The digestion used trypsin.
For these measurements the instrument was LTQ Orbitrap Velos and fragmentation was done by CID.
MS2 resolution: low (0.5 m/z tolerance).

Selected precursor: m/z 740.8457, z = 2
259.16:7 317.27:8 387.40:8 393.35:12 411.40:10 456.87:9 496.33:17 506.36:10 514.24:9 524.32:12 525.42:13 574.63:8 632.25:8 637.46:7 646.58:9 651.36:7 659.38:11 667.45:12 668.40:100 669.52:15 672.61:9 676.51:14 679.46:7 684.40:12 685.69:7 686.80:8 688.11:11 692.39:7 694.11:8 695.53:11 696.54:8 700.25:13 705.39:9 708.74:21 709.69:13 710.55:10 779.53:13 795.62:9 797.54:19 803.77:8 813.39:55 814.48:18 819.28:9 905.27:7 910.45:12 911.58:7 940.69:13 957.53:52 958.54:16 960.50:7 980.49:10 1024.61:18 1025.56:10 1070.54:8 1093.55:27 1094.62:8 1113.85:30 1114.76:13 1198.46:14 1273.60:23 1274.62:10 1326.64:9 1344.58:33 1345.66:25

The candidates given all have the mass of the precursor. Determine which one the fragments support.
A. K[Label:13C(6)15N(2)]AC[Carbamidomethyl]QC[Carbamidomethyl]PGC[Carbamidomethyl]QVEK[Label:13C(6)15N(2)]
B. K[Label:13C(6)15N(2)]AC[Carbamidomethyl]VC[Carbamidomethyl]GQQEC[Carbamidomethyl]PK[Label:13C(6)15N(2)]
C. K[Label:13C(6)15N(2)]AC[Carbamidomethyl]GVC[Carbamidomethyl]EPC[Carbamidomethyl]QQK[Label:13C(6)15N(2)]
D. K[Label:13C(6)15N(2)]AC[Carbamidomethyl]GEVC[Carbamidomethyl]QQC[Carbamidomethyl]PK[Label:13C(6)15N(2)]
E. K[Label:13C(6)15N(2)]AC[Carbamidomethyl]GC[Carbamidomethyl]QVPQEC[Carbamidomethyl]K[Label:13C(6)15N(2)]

C, peptide K[Label:13C(6)15N(2)]AC[Carbamidomethyl]GVC[Carbamidomethyl]EPC[Carbamidomethyl]QQK[Label:13C(6)15N(2)]. The number of matched b and y ions is 7 for A, 10 for B, 16 for C, 8 for D and 7 for E.

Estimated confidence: 99%
Peak annotations: y5 668.40; b7 813.39; y7 957.53; y11 1344.58; y11 isotope 1345.66; y10 1273.60; y6 797.54; b7 isotope 814.48; a5 496.33; y7 isotope 958.54; y5 isotope 669.52; b10 1198.46; b6 684.40; b8 910.45; b5 524.32; y3-H2O 393.35; b5-H2O 506.36; y3 411.40; y10 isotope 1274.62; b11 1326.64; b9 1070.54; b8 isotope 911.58; y10++ 637.46; y5-NH3 651.36